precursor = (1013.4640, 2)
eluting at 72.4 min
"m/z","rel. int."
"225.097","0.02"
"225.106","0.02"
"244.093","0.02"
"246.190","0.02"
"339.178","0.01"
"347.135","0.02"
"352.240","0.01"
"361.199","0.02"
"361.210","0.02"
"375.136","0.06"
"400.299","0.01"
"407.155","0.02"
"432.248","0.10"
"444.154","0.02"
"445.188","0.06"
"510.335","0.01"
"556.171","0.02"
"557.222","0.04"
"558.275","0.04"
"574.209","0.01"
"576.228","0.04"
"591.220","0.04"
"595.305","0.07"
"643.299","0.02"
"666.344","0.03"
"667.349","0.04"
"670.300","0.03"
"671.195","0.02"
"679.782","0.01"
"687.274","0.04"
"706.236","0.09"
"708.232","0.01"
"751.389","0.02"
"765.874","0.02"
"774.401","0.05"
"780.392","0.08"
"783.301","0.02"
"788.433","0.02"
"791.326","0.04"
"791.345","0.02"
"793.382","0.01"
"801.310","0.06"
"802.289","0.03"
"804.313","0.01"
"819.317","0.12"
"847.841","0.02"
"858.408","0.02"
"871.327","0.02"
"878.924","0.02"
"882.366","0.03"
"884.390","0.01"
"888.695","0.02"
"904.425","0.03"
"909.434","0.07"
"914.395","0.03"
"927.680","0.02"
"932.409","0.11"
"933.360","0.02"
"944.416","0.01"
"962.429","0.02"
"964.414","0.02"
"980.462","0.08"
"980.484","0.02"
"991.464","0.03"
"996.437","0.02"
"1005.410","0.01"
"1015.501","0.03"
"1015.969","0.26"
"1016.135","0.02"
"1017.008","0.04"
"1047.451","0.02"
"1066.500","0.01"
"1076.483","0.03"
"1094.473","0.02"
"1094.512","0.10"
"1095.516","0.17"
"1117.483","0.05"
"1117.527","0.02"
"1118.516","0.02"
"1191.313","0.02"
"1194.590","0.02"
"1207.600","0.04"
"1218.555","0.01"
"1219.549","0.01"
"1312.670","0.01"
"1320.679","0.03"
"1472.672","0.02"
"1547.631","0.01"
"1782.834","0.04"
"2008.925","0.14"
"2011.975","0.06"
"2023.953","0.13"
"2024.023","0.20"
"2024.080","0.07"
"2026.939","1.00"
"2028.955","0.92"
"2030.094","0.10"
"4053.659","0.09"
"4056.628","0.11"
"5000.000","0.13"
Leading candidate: DQMSEDLINAENAYADVK, 99%
Mods: none
Theoretical neutral mass: 2024.8997 Da
Error: +6.8 ppm
Intensity explained: 22%
Explained peaks: 361.210 = y3 | 432.248 = y4 | 595.305 = y5 | 666.344 = y6 | 780.392 = y7 | 909.434 = y8 | 980.462 = y9 | 1094.512 = y10 | 1207.600 = y11 | 1320.679 = y12 | 1782.834 = y16 | 244.093 = b2 | 375.136 = b3 | 706.236 = b6 | 819.317 = b7 | 932.409 = b8 | 1117.483 = b10 | 1076.483 = y10-H2O | 444.154 = b4-H2O | 801.310 = b7-H2O | 802.289 = b7-NH3 | 914.395 = b8-H2O | 347.135 = a3 | 791.326 = a7

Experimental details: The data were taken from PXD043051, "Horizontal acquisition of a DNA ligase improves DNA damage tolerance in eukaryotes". Origin (species): Adineta vaga. Enzyme: trypsin. Measured on timsTOF Pro.